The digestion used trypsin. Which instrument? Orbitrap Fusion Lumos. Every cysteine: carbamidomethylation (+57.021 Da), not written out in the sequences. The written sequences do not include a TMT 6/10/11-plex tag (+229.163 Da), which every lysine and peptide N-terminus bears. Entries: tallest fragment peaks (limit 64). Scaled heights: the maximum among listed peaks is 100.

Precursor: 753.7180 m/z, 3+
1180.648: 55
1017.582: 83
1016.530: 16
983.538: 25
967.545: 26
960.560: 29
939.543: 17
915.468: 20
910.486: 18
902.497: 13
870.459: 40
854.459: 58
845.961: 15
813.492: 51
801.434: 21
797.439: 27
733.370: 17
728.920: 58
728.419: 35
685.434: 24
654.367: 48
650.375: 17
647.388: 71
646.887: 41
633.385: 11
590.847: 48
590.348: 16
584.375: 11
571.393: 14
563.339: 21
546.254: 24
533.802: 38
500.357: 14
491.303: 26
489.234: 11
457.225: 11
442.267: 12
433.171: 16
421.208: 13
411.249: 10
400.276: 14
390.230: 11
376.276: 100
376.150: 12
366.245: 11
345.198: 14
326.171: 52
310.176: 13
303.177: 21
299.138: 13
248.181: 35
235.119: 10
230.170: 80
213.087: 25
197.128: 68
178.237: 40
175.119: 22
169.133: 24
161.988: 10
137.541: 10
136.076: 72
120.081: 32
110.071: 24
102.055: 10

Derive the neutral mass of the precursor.
The m/z less the proton mass (1.00728), all multiplied by 3, is 2258.132 Da.

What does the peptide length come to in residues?
Peptide length = 15 residues.

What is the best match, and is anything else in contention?
- GIYSFGLM[Oxidation]ETNFYDK (prob. 99%)

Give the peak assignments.
376.276 (y1) | 491.303 (y2) | 654.367 (y3) | 801.434 (y4) | 1016.530 (y6) | 400.276 (b2) | 563.339 (b3) | 650.375 (b4) | 797.439 (b5) | 854.459 (b6) | 967.545 (b7) | 102.055 (imm E) | 120.081 (imm F) | 136.076 (imm Y) | 230.170 (whole tag)

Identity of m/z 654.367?
Assignment for m/z 654.367: y3, i.e. the last 3 residues (YDK), charge 1+.